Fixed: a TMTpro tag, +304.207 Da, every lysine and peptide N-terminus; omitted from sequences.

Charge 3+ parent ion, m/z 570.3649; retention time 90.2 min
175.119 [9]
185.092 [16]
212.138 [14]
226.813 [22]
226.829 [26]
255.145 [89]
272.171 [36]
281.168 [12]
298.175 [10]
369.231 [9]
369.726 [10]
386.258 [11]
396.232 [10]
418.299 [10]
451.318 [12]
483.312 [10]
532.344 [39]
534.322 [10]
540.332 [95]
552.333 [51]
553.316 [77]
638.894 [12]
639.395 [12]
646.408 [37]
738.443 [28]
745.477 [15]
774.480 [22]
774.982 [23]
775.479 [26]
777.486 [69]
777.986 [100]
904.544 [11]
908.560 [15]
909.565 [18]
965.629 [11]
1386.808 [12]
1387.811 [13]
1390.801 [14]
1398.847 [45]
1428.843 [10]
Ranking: unidentified

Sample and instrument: The peptides result from digestion with trypsin. Instrument for these spectra: Orbitrap Fusion Lumos.